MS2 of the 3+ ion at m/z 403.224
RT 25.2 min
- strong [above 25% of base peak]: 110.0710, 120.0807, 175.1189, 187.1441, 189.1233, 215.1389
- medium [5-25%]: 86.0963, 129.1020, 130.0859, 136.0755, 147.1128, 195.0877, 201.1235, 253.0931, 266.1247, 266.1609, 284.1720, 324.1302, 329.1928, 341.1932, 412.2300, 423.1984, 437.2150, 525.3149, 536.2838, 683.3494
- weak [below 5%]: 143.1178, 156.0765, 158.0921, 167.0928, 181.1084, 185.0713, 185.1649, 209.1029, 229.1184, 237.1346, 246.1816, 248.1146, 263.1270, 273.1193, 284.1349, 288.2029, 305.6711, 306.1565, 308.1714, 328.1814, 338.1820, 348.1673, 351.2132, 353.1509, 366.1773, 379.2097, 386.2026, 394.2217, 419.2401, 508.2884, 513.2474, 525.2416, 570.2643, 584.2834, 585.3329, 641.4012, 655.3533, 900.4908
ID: VAHDLFLAGHK, near certain, 99%
Mods: none; Calculated monoisotopic mass: 1206.6509 Da; Intensity explained: 45%; Bond coverage: 8 of 10; From protein: Rhodanese domain-containing protein (KIW84_024407, A0A9D4YGF7); Organism: Pisum sativum; Measured neutral mass: 1206.650 Da; Residues the ladder does not order: V1-H3
Matched peaks: 86.0963 -> imm L/I, 110.0710 -> imm H, 120.0807 -> imm F, 129.1020 -> y1-H2O, 130.0859 -> y1-NH3, 143.1178 -> a2, 147.1128 -> y1, 266.1247 -> internal-AGH, 266.1609 -> y2-H2O, 284.1720 -> y2, 308.1714 -> b3, 324.1302 -> internal-AHD, 328.1814 -> y6-NH3²⁺, 341.1932 -> y3, 366.1773 -> internal-HDL, 379.2097 -> internal-LAGH, 394.2217 -> y4-H2O, 412.2300 -> y4, 423.1984 -> b4, 437.2150 -> internal-AHDL, 508.2884 -> y5-NH3, 513.2474 -> internal-HDLF, 525.3149 -> y5, 536.2838 -> b5, 655.3533 -> y6-NH3, 683.3494 -> b6, 900.4908 -> y8

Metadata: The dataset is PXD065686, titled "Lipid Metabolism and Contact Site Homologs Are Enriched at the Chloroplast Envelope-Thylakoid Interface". Taxonomy: Lathyrus oleraceus. Proteins were cut into peptides with trypsin. Instrument: Orbitrap Eclipse.